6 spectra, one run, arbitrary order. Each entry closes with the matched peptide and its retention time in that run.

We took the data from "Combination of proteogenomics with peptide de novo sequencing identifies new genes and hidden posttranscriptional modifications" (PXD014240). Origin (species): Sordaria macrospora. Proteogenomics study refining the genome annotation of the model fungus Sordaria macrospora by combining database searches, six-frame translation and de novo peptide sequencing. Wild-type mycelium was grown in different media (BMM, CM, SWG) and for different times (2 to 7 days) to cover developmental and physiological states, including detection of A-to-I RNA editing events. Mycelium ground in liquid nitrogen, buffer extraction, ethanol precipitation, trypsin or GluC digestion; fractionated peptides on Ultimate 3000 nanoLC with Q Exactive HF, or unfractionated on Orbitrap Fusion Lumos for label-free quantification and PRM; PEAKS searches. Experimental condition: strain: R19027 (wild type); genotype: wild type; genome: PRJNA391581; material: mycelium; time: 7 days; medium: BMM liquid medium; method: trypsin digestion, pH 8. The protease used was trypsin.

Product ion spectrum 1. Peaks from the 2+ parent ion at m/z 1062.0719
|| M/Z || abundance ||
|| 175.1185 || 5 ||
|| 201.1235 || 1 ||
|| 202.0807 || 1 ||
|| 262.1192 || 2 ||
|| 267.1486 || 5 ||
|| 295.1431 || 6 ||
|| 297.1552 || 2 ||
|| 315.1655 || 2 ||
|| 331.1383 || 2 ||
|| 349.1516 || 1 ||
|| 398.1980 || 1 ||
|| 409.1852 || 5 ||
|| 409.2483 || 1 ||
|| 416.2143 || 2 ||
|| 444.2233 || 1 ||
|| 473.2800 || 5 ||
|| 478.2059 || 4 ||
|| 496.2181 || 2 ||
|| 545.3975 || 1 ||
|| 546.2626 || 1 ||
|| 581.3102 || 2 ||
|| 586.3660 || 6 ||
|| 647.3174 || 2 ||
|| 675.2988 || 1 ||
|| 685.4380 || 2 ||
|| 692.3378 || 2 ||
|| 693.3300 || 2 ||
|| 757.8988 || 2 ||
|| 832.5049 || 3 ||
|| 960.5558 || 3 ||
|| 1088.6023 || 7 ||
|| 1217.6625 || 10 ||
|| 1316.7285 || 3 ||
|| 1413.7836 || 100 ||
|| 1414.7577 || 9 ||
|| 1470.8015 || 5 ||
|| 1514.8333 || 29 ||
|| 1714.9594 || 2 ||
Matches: {"FFNSLTPVEQQFVINAIR": "near certain, 99%"}
Identified fragments:
- y_1, 175.12
- int. SL, 201.12
- int. NS, 202.08
- int. FN, 262.12
- a_2, 267.15
- b_2, 295.14
- int. NSL-H2O, 297.16
- int. NSL, 315.17
- int. FNS-H2O, 331.14
- int. FNS, 349.15
- b_3, 409.19
- int. NSLT, 416.21
- y_4, 473.28
- b_4-H2O, 478.21
- b_4, 496.22
- y_5, 586.37
- y_6, 685.44
- b_6-H2O, 692.34
- b_6-NH3, 693.33
- y_7, 832.50
- y_8, 960.56
- y_10, 1217.66
- y_11, 1316.73
- y_12, 1413.78
- y_13, 1514.83
- y_15, 1714.96
RT (min): 92.8

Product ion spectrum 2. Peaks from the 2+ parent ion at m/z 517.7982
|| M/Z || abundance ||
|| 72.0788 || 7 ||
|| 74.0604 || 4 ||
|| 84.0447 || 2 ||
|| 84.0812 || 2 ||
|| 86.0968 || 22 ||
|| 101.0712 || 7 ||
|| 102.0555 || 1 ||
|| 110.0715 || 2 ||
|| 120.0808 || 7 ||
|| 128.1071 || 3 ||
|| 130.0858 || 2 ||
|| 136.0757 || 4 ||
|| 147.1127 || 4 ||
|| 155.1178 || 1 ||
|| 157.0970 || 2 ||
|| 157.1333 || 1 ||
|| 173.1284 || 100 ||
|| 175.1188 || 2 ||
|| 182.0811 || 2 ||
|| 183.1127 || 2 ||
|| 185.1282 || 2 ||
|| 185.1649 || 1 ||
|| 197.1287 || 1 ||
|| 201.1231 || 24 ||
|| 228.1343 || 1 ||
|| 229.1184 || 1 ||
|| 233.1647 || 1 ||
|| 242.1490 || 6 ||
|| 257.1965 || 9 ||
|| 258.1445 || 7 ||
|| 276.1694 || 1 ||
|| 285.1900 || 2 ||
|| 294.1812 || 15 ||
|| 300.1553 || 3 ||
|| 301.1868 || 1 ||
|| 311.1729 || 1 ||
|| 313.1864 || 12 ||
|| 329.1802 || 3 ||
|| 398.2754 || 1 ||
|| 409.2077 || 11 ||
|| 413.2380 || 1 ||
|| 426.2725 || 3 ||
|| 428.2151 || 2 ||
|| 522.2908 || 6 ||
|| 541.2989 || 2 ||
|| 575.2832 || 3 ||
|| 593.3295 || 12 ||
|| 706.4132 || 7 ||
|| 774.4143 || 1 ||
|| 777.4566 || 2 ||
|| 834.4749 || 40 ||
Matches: {"KEALAIFDK": "very likely, 90%", "KEALAIDFK": "long shot, 5%"}
The order of two neighbouring residues is in doubt.
Identified fragments under the best match:
- imm(E-H2O), 84.04
- imm(K-NH3), 84.08
- imm(L/I), 86.10
- imm(E), 102.06
- imm(F), 120.08
- y_1-NH3, 130.09
- y_1, 147.11
- b_2, 258.14
- a_3, 301.19
- b_3-H2O, 311.17
- b_3, 329.18
- y_3, 409.21
- y_4, 522.29
- y_5, 593.33
- y_6, 706.41
- y_7, 777.46
RT (min): 53.4

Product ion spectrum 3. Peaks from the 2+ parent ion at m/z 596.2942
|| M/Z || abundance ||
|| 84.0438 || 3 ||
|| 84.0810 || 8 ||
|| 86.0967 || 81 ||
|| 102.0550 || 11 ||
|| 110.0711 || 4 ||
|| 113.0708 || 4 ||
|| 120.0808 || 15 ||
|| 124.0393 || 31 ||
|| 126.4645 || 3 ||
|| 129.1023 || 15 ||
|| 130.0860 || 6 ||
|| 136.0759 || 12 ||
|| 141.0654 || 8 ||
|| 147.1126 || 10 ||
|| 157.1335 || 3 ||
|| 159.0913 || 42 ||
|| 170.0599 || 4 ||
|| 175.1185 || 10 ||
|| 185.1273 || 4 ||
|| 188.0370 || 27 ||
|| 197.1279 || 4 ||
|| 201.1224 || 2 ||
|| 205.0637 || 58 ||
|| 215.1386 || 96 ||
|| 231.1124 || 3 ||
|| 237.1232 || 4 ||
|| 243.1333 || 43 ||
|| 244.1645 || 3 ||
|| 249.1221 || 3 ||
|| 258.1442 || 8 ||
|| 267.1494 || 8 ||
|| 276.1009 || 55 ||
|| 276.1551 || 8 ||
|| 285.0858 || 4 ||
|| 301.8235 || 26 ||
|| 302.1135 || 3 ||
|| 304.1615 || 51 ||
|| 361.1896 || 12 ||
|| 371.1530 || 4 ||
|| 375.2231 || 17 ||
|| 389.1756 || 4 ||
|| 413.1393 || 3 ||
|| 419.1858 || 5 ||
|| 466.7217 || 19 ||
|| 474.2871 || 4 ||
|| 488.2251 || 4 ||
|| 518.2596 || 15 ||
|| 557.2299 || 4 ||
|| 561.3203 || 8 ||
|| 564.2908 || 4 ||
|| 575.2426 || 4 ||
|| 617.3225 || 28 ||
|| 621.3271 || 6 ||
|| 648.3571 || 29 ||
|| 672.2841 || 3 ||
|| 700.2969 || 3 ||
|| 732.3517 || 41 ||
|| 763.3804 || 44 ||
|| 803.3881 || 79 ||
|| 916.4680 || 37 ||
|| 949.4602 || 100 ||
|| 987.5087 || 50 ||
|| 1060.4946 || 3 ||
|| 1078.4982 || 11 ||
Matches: {"GM(+15.99)ALADVVDER": "very likely, 90%"}
Identified fragments:
- imm(E-H2O), 84.04
- imm(L/I), 86.10
- imm(E), 102.06
- b_2-CH4SO, 141.07
- int. AL-CO, 157.13
- y_1, 175.12
- int. AL, 185.13
- b_2, 205.06
- b_3, 276.10
- y_2, 304.16
- y_3, 419.19
- y_4, 518.26
- prec-CH4SO++, 564.29
- b_6, 575.24
- y_5, 617.32
- y_6, 732.35
- y_7, 803.39
- y_8, 916.47
- y_9, 987.51
RT (min): 43.1

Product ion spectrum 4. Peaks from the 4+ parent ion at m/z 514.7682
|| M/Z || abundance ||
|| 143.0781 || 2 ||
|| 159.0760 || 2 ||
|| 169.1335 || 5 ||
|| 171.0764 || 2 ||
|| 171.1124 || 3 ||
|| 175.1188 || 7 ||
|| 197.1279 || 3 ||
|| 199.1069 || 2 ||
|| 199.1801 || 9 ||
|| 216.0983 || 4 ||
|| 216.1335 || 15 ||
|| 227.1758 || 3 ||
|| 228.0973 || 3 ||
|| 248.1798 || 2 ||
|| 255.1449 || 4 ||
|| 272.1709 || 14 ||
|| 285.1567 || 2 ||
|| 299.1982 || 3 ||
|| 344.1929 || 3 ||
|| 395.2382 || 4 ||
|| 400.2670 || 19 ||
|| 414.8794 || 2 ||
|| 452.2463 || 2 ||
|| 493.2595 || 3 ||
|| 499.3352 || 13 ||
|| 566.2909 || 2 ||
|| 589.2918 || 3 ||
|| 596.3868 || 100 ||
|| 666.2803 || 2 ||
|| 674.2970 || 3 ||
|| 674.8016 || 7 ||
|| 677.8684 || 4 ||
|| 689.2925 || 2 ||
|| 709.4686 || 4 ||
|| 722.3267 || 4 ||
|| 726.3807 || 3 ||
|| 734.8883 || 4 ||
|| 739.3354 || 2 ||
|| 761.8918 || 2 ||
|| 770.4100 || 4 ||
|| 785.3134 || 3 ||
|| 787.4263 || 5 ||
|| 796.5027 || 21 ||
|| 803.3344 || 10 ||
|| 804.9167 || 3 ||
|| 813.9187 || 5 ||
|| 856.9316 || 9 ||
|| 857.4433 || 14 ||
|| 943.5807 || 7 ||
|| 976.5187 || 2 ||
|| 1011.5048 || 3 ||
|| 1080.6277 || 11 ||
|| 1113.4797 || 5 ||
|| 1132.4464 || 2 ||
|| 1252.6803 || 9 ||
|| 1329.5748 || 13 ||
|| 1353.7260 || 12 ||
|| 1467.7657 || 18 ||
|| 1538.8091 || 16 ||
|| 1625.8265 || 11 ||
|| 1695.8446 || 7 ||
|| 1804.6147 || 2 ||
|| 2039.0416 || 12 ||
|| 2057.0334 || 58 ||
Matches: {"SKGASSANTGDHFSIPVKPR": "near certain, 99%"}
Identified fragments:
- int. AS, 159.08
- int. PV-CO, 169.13
- y_1, 175.12
- int. PV, 197.13
- b_2-NH3, 199.11
- int. NT, 216.10
- b_2, 216.13
- b_3-H2O, 255.14
- y_2, 272.17
- b_4, 344.19
- y_3, 400.27
- y_4, 499.34
- b_7, 589.29
- y_5, 596.39
- b_14++, 674.30
- y_6, 709.47
- b_15-NH3++, 722.33
- y_7, 796.50
- y_15-NH3++, 804.92
- y_16++, 856.93
- y_8, 943.58
- y_9, 1080.63
- b_12, 1113.48
- y_11, 1252.68
- b_14-H2O, 1329.57
- y_12, 1353.73
- y_13, 1467.77
- y_14, 1538.81
- y_15, 1625.83
- y_16-NH3, 1695.84
RT (min): 20.3

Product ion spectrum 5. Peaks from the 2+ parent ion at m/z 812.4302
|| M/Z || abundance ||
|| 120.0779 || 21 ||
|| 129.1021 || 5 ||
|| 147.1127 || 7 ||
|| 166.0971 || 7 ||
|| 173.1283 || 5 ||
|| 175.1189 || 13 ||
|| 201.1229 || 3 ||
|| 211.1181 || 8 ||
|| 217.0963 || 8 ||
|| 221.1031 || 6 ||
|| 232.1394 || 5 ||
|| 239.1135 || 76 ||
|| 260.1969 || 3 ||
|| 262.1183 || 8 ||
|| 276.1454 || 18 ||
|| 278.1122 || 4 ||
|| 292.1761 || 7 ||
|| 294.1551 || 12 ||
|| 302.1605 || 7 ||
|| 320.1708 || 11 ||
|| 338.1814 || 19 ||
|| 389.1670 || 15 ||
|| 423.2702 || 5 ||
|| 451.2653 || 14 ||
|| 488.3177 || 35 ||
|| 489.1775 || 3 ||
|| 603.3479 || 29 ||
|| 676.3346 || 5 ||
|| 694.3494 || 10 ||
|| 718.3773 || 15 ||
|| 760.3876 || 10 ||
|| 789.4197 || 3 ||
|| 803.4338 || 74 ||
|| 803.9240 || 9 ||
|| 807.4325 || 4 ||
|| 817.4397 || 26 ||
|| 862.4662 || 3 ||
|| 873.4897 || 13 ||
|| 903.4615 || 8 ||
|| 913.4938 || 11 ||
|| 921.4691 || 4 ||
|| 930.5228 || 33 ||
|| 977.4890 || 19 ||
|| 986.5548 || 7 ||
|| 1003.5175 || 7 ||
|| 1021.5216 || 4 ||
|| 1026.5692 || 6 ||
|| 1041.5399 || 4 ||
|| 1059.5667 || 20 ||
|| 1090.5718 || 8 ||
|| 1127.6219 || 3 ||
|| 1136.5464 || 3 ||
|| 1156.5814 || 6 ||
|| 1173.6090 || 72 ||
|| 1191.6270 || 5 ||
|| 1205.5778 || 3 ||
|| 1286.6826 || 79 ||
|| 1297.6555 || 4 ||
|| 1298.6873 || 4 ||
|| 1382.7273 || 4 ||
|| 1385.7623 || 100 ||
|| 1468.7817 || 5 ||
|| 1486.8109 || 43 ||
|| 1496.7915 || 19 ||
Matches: {"HTVINELVDDSLLR": "very likely, 90%"}
Identified fragments:
- int. TV-CO, 173.13
- y_1, 175.12
- int. TV, 201.12
- a_2, 211.12
- b_2-H2O, 221.10
- b_2, 239.11
- b_3-H2O, 320.17
- b_3, 338.18
- a_4, 423.27
- b_4, 451.27
- y_4, 488.32
- y_5, 603.35
- b_6-H2O, 676.33
- b_6, 694.35
- y_6, 718.38
- b_7-H2O, 789.42
- prec-H2O++, 803.43
- prec-NH3++, 803.92
- b_7, 807.43
- y_7, 817.44
- y_8-NH3, 913.49
- y_8, 930.52
- b_9-H2O, 1003.52
- b_9, 1021.52
- y_9, 1059.57
- b_10, 1136.55
- y_10-NH3, 1156.58
- y_10, 1173.61
- b_11-H2O, 1205.58
- y_11, 1286.68
- y_12, 1385.76
- y_13, 1486.81
RT (min): 64.0

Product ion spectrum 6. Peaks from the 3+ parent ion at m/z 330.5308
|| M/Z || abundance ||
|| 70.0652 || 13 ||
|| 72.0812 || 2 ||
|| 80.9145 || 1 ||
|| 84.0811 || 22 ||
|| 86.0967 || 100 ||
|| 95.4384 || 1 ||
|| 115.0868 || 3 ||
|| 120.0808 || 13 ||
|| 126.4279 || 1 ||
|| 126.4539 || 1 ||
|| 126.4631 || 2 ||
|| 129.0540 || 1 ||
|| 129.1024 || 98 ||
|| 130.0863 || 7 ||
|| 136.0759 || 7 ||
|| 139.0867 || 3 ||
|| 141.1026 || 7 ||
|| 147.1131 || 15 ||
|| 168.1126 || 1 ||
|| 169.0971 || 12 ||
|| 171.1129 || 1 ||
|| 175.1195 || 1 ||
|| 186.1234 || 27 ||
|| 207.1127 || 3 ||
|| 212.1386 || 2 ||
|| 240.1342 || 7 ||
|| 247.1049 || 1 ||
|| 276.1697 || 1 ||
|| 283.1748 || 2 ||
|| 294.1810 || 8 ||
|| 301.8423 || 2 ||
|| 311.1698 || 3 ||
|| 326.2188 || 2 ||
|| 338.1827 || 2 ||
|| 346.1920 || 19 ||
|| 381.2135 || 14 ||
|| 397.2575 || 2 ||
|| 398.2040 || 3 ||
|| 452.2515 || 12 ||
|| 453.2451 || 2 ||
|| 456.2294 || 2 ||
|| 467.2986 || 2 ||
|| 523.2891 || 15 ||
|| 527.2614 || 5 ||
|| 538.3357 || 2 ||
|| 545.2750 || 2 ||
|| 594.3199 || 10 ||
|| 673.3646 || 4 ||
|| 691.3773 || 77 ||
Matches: {"LGKPAAASFK": "near certain, 99%"}
Identified fragments:
- imm(P), 70.07
- imm(K-NH3), 84.08
- imm(L/I), 86.10
- imm(F), 120.08
- y_1-H2O, 129.10
- y_1-NH3, 130.09
- b_3-H2O++, 141.10
- y_1, 147.11
- int. PA, 169.10
- b_2, 171.11
- int. GK, 186.12
- int. PAA, 240.13
- y_2-H2O, 276.17
- int. GKP, 283.17
- y_2, 294.18
- int. PAAA, 311.17
- y_7++, 346.19
- y_3, 381.21
- int. PAAAS, 398.20
- y_4, 452.25
- b_5, 467.30
- y_5, 523.29
- b_6, 538.34
- int. PAAASF, 545.28
- y_6, 594.32
- y_7-H2O, 673.36
- y_7, 691.38
RT (min): 9.8